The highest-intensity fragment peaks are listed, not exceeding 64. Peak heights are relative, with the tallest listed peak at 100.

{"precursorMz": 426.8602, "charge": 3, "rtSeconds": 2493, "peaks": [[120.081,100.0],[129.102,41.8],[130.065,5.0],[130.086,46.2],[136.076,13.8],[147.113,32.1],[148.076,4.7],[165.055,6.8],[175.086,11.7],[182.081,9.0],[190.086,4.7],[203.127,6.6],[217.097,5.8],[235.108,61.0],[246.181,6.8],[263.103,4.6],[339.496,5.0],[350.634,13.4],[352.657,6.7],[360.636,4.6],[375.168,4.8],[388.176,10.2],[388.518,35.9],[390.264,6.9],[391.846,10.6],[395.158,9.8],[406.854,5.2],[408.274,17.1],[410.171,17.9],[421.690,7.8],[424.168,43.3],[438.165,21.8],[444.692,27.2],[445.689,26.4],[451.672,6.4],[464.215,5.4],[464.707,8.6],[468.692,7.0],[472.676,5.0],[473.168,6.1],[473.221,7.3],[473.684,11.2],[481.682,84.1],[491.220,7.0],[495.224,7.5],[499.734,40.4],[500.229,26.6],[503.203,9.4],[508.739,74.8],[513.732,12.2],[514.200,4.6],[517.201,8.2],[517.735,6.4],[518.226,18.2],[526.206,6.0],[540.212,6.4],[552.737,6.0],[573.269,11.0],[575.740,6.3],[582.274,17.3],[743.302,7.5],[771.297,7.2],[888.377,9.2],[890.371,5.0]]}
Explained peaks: 147.113 (y1 +K), 246.181 (y2 +V), 473.221 (y8 2+), 508.739 (y9 2+ +A), 339.496 (y9 3+), 582.274 (y10 2+ +F), 388.518 (y10 3+), 263.103 (b2 +DF), 129.102 (y1-H2O), 130.086 (y1-NH3), 464.215 (y8-H2O 2+), 464.707 (y8-NH3 2+), 499.734 (y9-H2O 2+), 500.229 (y9-NH3 2+), 573.269 (y10-H2O 2+), 235.108 (a2), 120.081 (Imm-F), 136.076 (Imm-Y)
First choice: DFANVYVDAVK with a calcium ion in place of two protons (+37.947 Da) (unlocalised)
Chance of being right: 0.90
Organism: Mus musculus
Measured neutral mass: 1277.559 Da

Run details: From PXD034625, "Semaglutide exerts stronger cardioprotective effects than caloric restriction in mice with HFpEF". Taxon: Mus musculus. Recorded for this sample: material: blood plasma. The digest was prepared with trypsin. The technique used to fragment the peptides was HCD.